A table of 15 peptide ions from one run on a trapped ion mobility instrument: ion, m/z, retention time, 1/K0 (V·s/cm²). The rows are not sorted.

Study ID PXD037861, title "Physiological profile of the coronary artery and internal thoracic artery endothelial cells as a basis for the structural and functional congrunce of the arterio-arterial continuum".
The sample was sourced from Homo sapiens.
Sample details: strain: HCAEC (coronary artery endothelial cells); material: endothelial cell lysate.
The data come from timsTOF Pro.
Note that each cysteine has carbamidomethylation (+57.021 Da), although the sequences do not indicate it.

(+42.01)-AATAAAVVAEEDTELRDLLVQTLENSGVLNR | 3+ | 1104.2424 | 47.4 min | 1.275
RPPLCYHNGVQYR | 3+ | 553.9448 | 11.6 min | 0.864
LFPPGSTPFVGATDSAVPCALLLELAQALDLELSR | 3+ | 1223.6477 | 47.8 min | 1.250
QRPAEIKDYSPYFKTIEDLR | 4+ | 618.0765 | 28.2 min | 0.937
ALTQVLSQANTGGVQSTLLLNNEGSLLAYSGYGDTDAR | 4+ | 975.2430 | 40.0 min | 1.188
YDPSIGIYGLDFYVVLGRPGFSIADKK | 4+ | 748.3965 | 43.2 min | 0.975
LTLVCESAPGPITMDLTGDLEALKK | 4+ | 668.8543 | 39.0 min | 1.008
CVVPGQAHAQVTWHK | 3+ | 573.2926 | 14.2 min | 0.904
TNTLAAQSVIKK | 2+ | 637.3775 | 12.1 min | 0.983
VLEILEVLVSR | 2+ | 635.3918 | 44.0 min | 0.997
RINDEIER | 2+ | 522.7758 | 8.5 min | 0.885
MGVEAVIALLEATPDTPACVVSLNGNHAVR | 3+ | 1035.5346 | 46.1 min | 1.195
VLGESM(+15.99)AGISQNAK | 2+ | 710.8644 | 18.0 min | 1.012
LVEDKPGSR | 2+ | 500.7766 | 6.6 min | 0.854
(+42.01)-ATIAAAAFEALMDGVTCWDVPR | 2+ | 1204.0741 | 48.2 min | 1.273